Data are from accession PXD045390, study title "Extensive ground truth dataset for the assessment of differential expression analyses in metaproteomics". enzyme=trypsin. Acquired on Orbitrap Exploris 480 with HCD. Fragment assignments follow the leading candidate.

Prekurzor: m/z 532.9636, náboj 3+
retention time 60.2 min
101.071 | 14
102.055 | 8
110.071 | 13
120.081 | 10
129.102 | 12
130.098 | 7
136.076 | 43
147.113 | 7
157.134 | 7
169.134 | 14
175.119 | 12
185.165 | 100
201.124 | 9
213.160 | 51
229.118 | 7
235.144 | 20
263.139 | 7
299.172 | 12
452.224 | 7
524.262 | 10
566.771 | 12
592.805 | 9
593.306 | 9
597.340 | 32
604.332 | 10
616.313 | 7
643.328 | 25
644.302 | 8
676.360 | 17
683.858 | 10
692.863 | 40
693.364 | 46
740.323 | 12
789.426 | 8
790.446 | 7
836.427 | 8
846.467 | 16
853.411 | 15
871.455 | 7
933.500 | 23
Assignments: 175.119 is y1 | 676.360 is y6 | 846.467 is y8 | 933.500 is y9 | 592.805 is y12^2 | 643.328 is y13^2 | 692.863 is y14^2 | 213.160 is b2 | 683.858 is y14-H2O^2 | 185.165 is a2 | 201.124 is int VT | 102.055 is imm E | 110.071 is imm H | 593.306 is y12^2 M+1 | 693.364 is y14^2 M+1
Proposed sequence: VIVTGGHSGLGLETTR [0.90]
Chemical formula: C68H117N21O23
Precursor mass error: +3.7 ppm
Intensity explained: 56%
Precursor neutral mass: 1595.869 Da
Stretches of unproven order: V1-I2, G5-H7, G9-L10, G11-T15